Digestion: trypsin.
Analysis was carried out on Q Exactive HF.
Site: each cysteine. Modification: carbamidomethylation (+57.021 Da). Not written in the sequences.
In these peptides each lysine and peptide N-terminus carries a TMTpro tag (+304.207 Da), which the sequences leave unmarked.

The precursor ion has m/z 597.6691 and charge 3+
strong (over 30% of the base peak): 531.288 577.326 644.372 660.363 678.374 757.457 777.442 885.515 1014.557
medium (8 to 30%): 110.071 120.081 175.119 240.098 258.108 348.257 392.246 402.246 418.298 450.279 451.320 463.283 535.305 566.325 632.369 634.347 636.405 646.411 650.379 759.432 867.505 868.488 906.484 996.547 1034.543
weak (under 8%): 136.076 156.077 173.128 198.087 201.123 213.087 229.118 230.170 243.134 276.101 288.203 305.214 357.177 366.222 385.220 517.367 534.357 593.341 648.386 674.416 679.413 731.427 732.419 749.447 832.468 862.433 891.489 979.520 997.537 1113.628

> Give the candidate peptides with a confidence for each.
SANTVEQILENLR (very high)

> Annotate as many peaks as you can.
TV-CO internal = 173.13 | y1 = 175.12 | TV internal = 201.12 | VE internal = 229.12 | EQ-H2O internal = 240.10 | LE internal = 243.13 | EQ internal = 258.11 | y2 = 288.20 | intact tag = 305.21 | VEQ internal = 357.18 | y3-NH3 = 385.22 | b1 = 392.25 | y3 = 402.25 | b2 = 463.28 | y4 = 531.29 | b3 = 577.33 | y5 = 644.37 | a4 = 650.38 | b4-H2O = 660.36 | b4 = 678.37 | a5 = 749.45 | y6 = 757.46 | b5-H2O = 759.43 | b5 = 777.44 | y7-H2O = 867.51 | y7-NH3 = 868.49 | y7 = 885.52 | b6 = 906.48 | y8-H2O = 996.55 | y8-NH3 = 997.54 | y8 = 1014.56 | b7 = 1034.54 | y9 = 1113.63